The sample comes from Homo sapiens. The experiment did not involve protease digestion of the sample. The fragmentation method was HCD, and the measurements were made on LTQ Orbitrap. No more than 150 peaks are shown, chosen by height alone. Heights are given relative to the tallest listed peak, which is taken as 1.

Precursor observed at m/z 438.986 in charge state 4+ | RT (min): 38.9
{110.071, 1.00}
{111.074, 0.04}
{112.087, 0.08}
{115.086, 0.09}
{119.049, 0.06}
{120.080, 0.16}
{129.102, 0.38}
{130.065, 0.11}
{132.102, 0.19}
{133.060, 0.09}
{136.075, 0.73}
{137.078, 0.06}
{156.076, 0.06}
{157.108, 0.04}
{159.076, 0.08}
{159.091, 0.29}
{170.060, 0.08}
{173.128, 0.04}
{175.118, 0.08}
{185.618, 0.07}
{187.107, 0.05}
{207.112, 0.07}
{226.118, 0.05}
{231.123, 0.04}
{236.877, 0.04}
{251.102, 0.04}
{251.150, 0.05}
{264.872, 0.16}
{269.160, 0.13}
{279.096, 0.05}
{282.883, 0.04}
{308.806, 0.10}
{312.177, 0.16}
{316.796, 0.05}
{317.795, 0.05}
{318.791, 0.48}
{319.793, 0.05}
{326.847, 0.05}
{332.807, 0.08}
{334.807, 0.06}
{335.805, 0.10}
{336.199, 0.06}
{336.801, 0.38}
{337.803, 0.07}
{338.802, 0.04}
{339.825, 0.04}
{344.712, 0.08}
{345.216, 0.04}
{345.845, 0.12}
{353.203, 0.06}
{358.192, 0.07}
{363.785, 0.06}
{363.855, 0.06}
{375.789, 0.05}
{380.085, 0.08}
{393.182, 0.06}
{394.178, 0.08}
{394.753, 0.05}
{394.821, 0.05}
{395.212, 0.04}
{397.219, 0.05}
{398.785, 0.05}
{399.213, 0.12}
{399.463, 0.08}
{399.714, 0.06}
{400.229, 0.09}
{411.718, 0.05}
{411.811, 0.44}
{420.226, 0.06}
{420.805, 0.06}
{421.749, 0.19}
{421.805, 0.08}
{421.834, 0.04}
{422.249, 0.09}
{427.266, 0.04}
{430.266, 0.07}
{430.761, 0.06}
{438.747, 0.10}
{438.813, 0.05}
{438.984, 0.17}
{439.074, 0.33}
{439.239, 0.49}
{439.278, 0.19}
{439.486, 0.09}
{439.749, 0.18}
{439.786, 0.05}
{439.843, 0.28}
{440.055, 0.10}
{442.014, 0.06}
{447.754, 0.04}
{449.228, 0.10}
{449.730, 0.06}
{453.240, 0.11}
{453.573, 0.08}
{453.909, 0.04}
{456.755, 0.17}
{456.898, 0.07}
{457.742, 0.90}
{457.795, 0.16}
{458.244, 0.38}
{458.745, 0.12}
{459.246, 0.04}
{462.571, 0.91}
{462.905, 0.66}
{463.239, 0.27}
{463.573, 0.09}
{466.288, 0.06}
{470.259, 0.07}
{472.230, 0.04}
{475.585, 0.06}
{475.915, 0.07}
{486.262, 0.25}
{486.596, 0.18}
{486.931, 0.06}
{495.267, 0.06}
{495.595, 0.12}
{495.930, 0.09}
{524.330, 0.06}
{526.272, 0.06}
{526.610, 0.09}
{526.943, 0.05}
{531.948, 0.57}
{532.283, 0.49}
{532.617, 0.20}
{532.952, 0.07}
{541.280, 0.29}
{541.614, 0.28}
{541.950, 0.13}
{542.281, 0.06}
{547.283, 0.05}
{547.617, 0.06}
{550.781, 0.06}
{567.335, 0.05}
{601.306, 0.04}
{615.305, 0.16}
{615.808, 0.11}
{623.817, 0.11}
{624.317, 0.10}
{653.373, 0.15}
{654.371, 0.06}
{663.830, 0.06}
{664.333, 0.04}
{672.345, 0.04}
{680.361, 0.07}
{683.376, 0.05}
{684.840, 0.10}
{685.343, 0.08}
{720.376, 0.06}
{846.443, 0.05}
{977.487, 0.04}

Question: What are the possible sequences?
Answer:
1) RGRLTSQDWERVHL (almost certain)

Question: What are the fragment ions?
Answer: H immonium = 110.071, H immonium isotope = 111.074, R-NH3 immonium = 112.087, y1 = 132.102, W immonium = 159.091, b3 2+ = 185.618, y2-H2O = 251.150, y2 = 269.160, b6 2+ = 336.199, b3-NH3 = 353.203, b7 2+ = 400.229, y6-NH3 2+ = 411.718, y6 2+ = 420.226, p 4+ = 438.984, b8-NH3 2+ = 449.228, b8-NH3 2+ isotope = 449.730, b8 2+ = 457.742, b8 2+ isotope = 458.244, b8 2+ 2nd isotope = 458.745, b8 2+ 3rd isotope = 459.246, b11 3+ = 462.571, b11 3+ isotope = 462.905, b11 3+ 2nd isotope = 463.239, b11 3+ 3rd isotope = 463.573, b4-NH3 = 466.288, internal-WER = 472.230, b12 3+ = 495.595, b12 3+ isotope = 495.930, y4 = 524.330, b13 3+ = 541.280, b13 3+ isotope = 541.614, b13 3+ 2nd isotope = 541.950, b13 3+ 3rd isotope = 542.281, b9 2+ = 550.781, b5-NH3 = 567.335, b10 2+ = 615.305, b10 2+ isotope = 615.808, y5 = 653.373, y5 isotope = 654.371, b11-NH3 2+ = 684.840, b11-NH3 2+ isotope = 685.343